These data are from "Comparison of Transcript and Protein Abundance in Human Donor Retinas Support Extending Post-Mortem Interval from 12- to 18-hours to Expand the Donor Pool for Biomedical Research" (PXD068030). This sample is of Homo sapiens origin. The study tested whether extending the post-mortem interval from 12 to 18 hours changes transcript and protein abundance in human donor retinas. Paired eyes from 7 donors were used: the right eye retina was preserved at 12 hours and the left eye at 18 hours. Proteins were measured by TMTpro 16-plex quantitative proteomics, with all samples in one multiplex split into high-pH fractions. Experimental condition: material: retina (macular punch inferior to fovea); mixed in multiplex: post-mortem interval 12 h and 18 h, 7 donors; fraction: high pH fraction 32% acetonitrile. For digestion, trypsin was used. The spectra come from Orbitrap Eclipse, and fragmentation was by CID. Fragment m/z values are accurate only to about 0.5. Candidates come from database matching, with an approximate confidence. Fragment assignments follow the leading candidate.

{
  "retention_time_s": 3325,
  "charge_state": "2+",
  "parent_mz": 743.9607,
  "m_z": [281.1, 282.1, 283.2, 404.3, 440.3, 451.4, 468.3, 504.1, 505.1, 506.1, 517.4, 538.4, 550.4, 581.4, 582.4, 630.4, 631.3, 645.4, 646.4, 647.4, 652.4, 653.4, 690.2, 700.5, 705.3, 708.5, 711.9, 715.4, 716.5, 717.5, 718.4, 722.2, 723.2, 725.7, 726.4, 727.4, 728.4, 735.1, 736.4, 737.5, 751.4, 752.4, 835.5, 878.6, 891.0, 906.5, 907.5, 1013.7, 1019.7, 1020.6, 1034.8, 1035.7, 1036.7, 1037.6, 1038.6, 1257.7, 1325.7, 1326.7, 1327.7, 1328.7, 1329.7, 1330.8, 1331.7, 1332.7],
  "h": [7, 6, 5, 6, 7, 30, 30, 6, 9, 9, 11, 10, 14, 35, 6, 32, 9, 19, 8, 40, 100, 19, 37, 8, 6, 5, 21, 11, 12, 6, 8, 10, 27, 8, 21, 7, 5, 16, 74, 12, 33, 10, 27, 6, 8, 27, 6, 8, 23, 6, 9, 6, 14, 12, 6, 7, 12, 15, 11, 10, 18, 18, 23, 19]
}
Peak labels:
451.4  y1
538.4  y2
736.4  y4
835.5  y5
906.5  y6
1019.7  y7
468.3  b1
581.4  b2
652.4  b3
751.4  b4
1036.7  b7
718.4  y4-H2O
440.3  a1
735.1  precursor-H2O^2
582.4  b2 isotope
653.4  b3 isotope
737.5  y4 isotope
752.4  b4 isotope
907.5  y6 isotope
1020.6  y7 isotope
Suggested sequence: (+304.21)-YLAVPTSK(+304.21)
ID confidence: 99%
PTMs: a TMTpro tag on the N-terminus and a TMTpro tag on K8
Molecular formula: C57[13C]14H117N11[15N]4O18
Theoretical neutral mass: 1485.9052 Da
Intensity explained: 47%
Bond coverage: 6 of 7
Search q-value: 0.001
Taxon: Homo sapiens
Neutral mass: 1485.907 Da
Order not fixed by the main ion series: P5-T6